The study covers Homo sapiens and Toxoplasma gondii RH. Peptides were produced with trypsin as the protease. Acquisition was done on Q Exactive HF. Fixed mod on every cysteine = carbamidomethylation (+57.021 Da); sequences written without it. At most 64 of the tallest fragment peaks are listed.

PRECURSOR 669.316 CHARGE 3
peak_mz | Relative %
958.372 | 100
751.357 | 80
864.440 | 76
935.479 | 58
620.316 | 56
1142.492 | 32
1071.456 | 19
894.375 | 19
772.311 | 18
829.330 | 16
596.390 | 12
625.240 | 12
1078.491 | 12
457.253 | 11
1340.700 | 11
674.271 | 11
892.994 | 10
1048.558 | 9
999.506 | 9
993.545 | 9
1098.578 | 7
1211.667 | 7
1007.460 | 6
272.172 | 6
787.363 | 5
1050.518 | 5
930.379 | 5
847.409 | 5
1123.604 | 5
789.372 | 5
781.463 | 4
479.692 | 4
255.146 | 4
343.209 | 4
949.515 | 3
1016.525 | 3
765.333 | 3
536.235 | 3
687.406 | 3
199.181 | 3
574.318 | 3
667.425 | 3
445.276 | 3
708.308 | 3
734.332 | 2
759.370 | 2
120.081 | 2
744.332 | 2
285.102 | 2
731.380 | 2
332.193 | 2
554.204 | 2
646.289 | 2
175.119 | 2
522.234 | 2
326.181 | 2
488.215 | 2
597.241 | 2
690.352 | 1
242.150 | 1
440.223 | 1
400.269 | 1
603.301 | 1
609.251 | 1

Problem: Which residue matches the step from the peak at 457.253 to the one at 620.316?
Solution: The step is 163.063; tyrosine (Y) has residue mass 163.063 and matches it.

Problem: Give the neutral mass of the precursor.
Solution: The value is 2004.926 Da, the product of (m/z − 1.00728) and 3.

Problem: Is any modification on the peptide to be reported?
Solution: Yes, the peptide is modified: oxidation on M1.

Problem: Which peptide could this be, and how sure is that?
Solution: M[Oxidation]HPGDAFGELALMYNAPR
Confidence in the match: almost certain

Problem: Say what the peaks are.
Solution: 958.372 [b9], 751.357 [y6], 864.440 [y7], 935.479 [y8], 620.316 [y5], 1142.492 [b11], 1071.456 [b10], 894.375 [b9-CH4SO], 772.311 [b7], 829.330 [b8], 625.240 [b6], 1078.491 [b11-CH4SO], 457.253 [y4], 1048.558 [y9], 1007.460 [b10-CH4SO], 272.172 [y2], 930.379 [a9], 847.409 [y7-NH3], 479.692 [b9²⁺], 255.146 [y2-NH3], 343.209 [y3], 765.333 [b8-CH4SO], 536.235 [b10²⁺], 708.308 [b7-CH4SO], 734.332 [y6-NH3], 120.081 [Imm-F], 285.102 [b2], 554.204 [b5], 175.119 [y1], 326.181 [y3-NH3], 488.215 [int. PGDAF], 440.223 [y4-NH3]